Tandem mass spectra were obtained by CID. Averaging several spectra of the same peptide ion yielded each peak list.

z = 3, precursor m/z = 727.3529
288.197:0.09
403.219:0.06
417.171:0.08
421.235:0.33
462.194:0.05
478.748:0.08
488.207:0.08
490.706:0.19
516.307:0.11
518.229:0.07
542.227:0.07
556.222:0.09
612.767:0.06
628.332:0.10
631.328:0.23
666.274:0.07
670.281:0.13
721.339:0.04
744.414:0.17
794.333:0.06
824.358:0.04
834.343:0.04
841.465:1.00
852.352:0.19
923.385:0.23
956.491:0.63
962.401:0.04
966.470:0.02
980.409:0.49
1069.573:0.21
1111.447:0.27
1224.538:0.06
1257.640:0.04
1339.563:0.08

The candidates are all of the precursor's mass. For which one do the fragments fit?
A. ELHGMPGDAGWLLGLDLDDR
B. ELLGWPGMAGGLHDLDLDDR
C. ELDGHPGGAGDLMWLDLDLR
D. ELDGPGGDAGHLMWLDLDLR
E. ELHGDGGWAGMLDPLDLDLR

E.

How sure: very high
Labelled peaks: 841.47 [y7], 956.49 [y8], 980.41 [b10], 421.24 [y7++], 1111.45 [b11], 923.39 [b9], 631.33 [y5], 1069.57 [y9], 490.71 [b10++], 852.35 [b8], 744.41 [y6], 670.28 [b13++], 516.31 [y4], 556.22 [b11++], 288.20 [y2], 478.75 [y8++], 417.17 [GMLD internal], 1339.56 [b13], 666.27 [b7], 612.77 [b12++], 1224.54 [b12], 462.19 [b9++], 834.34 [b8-H2O], 1257.64 [y11], 721.34 [p-H2O+++], 962.40 [b10-H2O], 824.36 [a8]